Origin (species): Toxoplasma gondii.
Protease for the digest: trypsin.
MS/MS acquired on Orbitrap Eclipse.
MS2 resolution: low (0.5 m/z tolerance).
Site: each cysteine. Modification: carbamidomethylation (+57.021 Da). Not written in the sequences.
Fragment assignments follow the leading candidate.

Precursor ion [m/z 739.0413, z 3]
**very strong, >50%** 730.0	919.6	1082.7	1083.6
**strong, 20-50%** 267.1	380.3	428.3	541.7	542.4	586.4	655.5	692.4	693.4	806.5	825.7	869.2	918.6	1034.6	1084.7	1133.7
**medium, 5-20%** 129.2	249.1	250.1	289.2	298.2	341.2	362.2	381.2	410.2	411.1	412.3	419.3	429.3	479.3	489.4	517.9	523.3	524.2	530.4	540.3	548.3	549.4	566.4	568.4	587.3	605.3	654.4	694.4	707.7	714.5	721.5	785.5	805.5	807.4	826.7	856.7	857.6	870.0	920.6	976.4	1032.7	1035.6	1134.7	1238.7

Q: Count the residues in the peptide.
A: It contains 22 residues.

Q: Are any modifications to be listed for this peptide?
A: No modifications to list.

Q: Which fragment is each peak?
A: y_2 at 289.2 | y_5 at 586.4 | y_6 at 714.5 | y_7 at 785.5 | y_8 at 856.7 | y_10 at 1082.7 | y_12 at 1238.7 | y_13 2+ at 655.5 | y_17 2+ at 825.7 | y_18 2+ at 869.2 | y_19 2+ at 918.6 | b_2 at 267.1 | b_3 at 380.3 | b_4 at 479.3 | b_5 at 566.4 | b_11 at 1034.6 | b_11 2+ at 517.9 | b_12 at 1133.7 | y_5-H2O at 568.4 | b_2-H2O at 249.1 | b_3-H2O at 362.2 | b_5-H2O at 548.3 | b_17-H2O 2+ at 806.5 | y_4 or b_10 2+ at 489.4 | b_3 M+1 at 381.2 | y_5 M+1 at 587.3 | y_8 M+1 at 857.6 | b_11 M+1 at 1035.6 | y_10 M+1 at 1083.6 | b_12 M+1 at 1134.7

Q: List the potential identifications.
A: EHLVSPAGDAGVPEAAKPAENR
Posterior probability: 99%

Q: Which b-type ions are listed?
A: b2, b3, b4, b5, b11 and b12.

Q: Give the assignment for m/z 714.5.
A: The peak at m/z 714.5 comes from y_6, that is, the last 6 residues (KPAENR), charge 1+.

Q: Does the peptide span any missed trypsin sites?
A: The peptide contains none.

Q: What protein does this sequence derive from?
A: LETM1 family protein (TGME49_288400, S8EWP8), residues 766 to 787.